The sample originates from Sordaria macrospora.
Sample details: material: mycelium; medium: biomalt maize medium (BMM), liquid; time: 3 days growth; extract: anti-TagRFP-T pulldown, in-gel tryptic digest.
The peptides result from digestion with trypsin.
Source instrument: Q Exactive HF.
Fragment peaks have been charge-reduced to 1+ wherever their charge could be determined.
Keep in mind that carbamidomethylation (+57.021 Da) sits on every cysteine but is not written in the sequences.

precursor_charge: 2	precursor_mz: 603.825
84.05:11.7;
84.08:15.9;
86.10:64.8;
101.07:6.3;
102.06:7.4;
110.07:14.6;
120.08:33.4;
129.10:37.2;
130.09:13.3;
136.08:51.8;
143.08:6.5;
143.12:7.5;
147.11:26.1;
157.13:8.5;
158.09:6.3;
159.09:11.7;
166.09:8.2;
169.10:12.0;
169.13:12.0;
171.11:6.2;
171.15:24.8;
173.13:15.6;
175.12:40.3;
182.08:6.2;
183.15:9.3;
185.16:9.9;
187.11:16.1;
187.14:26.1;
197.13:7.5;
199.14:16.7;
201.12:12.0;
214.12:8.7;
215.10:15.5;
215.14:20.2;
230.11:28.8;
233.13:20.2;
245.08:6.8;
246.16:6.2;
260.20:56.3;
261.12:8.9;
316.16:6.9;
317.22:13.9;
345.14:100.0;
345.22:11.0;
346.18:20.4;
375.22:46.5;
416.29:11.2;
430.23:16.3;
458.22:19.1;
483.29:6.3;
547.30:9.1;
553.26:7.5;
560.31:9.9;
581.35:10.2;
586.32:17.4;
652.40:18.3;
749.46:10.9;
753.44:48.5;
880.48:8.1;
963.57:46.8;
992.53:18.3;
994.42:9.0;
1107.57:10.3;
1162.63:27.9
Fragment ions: {"147.11": "y1", "260.20": "y2", "317.22": "y3", "416.29": "y4", "749.46": "y7", "992.53": "y9", "1107.57": "y10", "215.10": "b2", "129.10": "y1-H2O", "130.09": "y1-NH3", "187.11": "a2", "84.05": "E-H2O immonium", "84.08": "K-NH3 immonium", "86.10": "L/I immonium", "102.06": "E immonium", "120.08": "F immonium"}
Candidates:
  VDENFSVVGLK (prob. 0.99)
Modifications: none
Chemical formula: C54H87N13O18
Calculated monoisotopic mass: 1205.6292 Da
Explained intensity: 30%
Bond coverage: 7 of 10
Protein: Rieske domain-containing protein (SMACR_09295, A0A8S9A1D5)
Observed mass: 1205.635 Da
Residues whose order the peaks leave open: E3-N4, F5-V7